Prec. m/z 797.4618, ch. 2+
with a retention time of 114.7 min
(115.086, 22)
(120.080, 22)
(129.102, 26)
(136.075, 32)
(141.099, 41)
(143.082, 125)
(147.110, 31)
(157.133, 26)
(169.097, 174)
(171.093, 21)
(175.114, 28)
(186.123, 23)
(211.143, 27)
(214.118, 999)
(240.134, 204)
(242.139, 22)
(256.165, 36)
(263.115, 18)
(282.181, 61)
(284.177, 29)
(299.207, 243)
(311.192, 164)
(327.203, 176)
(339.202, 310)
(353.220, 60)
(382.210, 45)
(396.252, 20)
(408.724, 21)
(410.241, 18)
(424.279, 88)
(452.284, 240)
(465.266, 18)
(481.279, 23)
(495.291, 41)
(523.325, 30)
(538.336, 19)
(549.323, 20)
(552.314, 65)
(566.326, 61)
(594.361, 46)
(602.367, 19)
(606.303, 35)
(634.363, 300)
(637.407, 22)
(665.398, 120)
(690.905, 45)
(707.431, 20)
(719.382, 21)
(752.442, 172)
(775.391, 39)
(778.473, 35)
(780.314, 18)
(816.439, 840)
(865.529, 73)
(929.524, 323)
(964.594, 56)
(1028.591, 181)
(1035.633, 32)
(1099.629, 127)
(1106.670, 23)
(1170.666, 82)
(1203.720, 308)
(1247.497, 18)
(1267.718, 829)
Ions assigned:
y5	606.303
y6	719.382
y7	816.439
y8	929.524
y8 2+	465.266
y9	1028.591
y10	1099.629
y11	1170.666
y12	1267.718
y12 2+	634.363
y13 2+	690.905
b2	143.082
b3	214.118
b4	327.203
b6	495.291
b7	566.326
b8	665.398
y7-CH4SO	752.442
y8-CH4SO	865.529
y9-CH4SO	964.594
y10-CH4SO	1035.633
y11-CH4SO	1106.670
y12-CH4SO	1203.720
y12-CH4SO 2+	602.367
a2	115.086
a3	186.123
a4	299.207
a7	538.336
a8	637.407
int PA	169.097
int LP	211.143
int PAA	240.134
int AAL	256.165
int ALP	282.181
int PAAV	339.202
int AALP	353.220
int PLGN	382.210
int PAAVL	452.284
Top hit: AAALPAAVLPLGNM(ox)IR
Est. probability: 99%
Could also be: none in contention
PTMs: oxidation on M14 | Elemental formula: C71H124N20O19S | Monoisotopic mass: 1592.9072 Da | Bonds covered: 10 of 15 | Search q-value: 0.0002 | Protein match: Venom allergen/ancylostoma secreted protein-like 1 isoform 3 (G4XWW5) | Protein's organism: Heligmosomoides polygyrus

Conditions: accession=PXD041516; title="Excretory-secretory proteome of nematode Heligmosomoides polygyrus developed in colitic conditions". Sample from Heligmosomoides polygyrus bakeri. Experimental condition: material: excretory-secretory products; time: L4 stage (6 days post infection). Digestion was done with trypsin. Source instrument: LTQ Orbitrap Elite.